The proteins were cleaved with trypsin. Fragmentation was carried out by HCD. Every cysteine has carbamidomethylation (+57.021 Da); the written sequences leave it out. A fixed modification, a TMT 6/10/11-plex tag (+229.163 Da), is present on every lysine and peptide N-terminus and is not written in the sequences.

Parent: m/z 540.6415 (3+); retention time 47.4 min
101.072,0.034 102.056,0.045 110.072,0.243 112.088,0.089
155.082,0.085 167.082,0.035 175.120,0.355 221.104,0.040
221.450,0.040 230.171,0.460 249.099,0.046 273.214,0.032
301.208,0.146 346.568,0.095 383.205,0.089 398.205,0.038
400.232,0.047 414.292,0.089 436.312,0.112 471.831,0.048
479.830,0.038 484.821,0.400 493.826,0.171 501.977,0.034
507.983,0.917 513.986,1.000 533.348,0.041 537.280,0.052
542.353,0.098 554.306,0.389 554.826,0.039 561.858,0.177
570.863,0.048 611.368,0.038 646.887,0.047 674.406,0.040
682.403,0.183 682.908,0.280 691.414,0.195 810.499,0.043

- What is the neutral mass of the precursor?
  The expression (m/z − 1.00728) × 3 evaluates to 1618.903 Da.

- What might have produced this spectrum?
  1. ALQKS(ph)PGPQR (prob. 0.99)

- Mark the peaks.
  imm. Q 101.072; imm. R-NH3 112.088; int PG 155.082; y1+ 175.120; whole tag 230.171; a1+ 273.214; b1+ 301.208; y3-NH3+ 383.205; y3+ 400.232; b2+ 414.292; b5-H3PO4++ 484.821; precursor-H3PO4+++ 507.983; b6-H3PO4++ 533.348; y5-NH3+ 537.280; b3+ 542.353; y5+ 554.306; y8-H3PO4++ 554.826; b7-H3PO4++ 561.858; y9-H3PO4++ 611.368

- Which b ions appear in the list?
  b1, b2 and b3.

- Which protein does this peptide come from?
  Serine/threonine-protein kinase B-raf (Braf, P28028), residues 398 to 407.